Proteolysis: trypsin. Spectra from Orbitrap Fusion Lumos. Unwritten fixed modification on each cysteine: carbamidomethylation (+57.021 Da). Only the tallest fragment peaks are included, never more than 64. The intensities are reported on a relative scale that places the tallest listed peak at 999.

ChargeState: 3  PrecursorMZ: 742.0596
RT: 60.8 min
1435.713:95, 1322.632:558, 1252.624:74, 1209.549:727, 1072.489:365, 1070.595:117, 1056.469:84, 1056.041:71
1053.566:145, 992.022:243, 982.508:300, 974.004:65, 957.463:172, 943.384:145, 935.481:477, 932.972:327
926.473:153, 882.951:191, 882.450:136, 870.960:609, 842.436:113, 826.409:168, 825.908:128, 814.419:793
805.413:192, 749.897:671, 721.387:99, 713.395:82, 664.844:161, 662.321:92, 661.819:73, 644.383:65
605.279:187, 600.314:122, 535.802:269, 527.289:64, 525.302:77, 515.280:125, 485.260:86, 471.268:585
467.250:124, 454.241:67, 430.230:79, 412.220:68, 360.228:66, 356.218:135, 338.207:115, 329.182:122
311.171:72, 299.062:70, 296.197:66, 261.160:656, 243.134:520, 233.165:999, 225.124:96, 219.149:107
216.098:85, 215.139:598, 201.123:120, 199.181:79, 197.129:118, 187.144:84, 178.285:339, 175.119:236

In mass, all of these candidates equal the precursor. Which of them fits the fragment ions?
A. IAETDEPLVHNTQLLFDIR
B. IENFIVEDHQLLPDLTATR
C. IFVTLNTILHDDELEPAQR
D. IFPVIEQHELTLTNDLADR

C; IFVTLNTILHDDELEPAQR. The b and y ion matches total 2 for A, 3 for B, 19 for C and 4 for D.

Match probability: 0.99
Fragment assignments:
y1 +R: 175.119
y4 +PAQ: 471.268
y5 +E: 600.314
y6 +L: 713.395
y7 +E: 842.436
y8 +D: 957.463
y9 +D: 1072.489
y10 +H: 1209.549
y10++: 605.279
y11 +L: 1322.632
y11++: 661.819
y12 +I: 1435.713
y14++ +NT: 825.908
y15++ +L: 882.450
y16++ +T: 932.972
y17++ +V: 982.508
y18++ +F: 1056.041
b2 +IF: 261.160
b3 +V: 360.228
y4-NH3: 454.241
a2: 233.165
int. TL-CO: 187.144
int. TL-H2O: 197.129
int. VT: 201.123
int. TL: 215.139
int. NT: 216.098
int. EL-H2O: 225.124
int. EL: 243.134
int. TLN-H2O: 311.171
int. TLN: 329.182
int. TLNT: 430.230
y11++ M+1: 662.321
y14++ M+1: 826.409
y15++ M+1: 882.951